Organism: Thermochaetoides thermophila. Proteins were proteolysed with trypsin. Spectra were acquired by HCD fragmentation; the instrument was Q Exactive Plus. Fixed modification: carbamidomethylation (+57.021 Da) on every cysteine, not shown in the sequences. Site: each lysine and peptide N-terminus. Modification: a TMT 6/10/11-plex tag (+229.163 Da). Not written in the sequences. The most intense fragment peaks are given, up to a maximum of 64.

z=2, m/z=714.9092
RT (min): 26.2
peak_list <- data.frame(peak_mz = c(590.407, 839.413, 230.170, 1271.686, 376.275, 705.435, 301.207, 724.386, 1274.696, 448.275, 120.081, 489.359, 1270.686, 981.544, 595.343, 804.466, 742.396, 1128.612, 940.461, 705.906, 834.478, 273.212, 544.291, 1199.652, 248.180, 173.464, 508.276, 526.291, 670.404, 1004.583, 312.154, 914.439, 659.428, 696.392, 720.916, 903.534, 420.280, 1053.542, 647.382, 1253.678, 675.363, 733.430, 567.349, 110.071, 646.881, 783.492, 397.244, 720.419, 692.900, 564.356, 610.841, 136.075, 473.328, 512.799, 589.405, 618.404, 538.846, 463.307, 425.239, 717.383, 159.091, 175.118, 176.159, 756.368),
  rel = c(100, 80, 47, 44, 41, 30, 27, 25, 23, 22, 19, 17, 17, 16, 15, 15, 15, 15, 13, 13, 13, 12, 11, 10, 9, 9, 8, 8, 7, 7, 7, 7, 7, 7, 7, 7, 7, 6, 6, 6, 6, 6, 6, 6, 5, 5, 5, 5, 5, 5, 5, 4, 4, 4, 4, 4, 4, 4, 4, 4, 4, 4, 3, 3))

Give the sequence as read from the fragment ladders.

The precursor sits at m/z 714.9092 with charge 2+, so the neutral mass is 1427.804 Da.

The y ladder begins at 19.018 (water plus a proton) and is read from the C-terminus:
y1 376.275: +357.257 = K(+229.16)
y2 489.359: +113.084 = L/I
y3 590.407: +101.048 = T
y4 705.435: +115.028 = possibly D
y5 834.478: +129.043 = E
y6 981.544: +147.066 = F
y7 1128.612: +147.068 = F
Mass difference, last y ion to MH+: 300.20 = A with the terminal +229.16

b series | from N-terminus | start H+ (1.007):
b1 301.207: +300.200 = A with the terminal +229.16
b2 448.275: +147.068 = F
b3 595.343: +147.068 = F
b4 724.386: +129.043 = E
b5 839.413: +115.027 = possibly D
b6 940.461: +101.048 = T
b7 1053.542: +113.081 = L/I
Remainder from the last b ion to MH+ minus water: 357.26 = K(+229.16)

Result: AFFE{115.027}TLK, incomplete where a mass is shown. Each L may be isoleucine.

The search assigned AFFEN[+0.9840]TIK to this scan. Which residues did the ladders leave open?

N[+0.9840] accounts for the 115.027 gap (calc. 115.027).
Calculated mass 1427.807 Da; observed 1427.804 Da.

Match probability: 99%
Marked peaks:
* 120.08 = imm F
* 230.17 = tag ion
* 273.21 = a1
* 301.21 = b1
* 376.28 = y1
* 420.28 = a2
* 448.28 = b2
* 489.36 = y2
* 567.35 = a3
* 590.41 = y3
* 595.34 = b3
* 696.39 = a4
* 705.44 = y4
* 705.91 = precursor-H2O++
* 724.39 = b4
* 834.48 = y5
* 839.41 = b5
* 940.46 = b6
* 981.54 = y6
* 1053.54 = b7
* 1128.61 = y7